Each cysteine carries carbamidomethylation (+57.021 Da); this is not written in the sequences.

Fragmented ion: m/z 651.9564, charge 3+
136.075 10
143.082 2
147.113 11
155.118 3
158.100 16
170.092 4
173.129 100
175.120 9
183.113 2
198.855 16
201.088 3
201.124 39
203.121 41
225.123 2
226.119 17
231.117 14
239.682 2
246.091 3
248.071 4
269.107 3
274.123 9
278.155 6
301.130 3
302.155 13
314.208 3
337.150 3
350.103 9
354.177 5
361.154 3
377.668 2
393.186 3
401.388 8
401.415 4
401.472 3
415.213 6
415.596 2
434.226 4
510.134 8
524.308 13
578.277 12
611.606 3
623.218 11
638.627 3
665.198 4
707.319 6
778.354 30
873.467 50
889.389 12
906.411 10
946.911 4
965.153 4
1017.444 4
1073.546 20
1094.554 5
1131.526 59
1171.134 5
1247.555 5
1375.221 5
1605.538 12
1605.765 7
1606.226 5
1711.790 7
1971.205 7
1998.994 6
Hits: {"TVLCSM[+15.9949]DPQQAEYHMK": "99%"}
Elemental formula: C81H128N22O28S3 | Monoisotopic mass: 1952.8431 Da | Bond coverage: 10 of 15 | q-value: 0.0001 | Source protein: Hsp90 chaperone protein kinase-targeting subunit (G4LZY4)
Assignments: 173.13: a2, 1131.53: y9, 201.12: b2, 778.35: y6, 226.12: internal PQ, 578.28: y4, 889.39: y7-NH3, 147.11: y1, 136.08: imm. Y, 906.41: y7, 350.10: internal SM[+15.9949]D, 274.12: internal LC, 510.13: internal CSM[+15.9949]D, 415.21: y3, 707.32: y5, 278.16: y2, 354.18: internal PQQ, 1017.44: y8-NH3, 248.07: internal CS, 361.15: internal LCS, 269.11: internal HM, 201.09: internal AE, 301.13: internal YH, 314.21: b3, 183.11: b2-H2O

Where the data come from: Source species: Schistosoma mansoni. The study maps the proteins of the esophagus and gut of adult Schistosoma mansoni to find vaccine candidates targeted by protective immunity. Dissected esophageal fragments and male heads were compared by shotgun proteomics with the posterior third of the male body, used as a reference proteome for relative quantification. Protein cleavage by trypsin.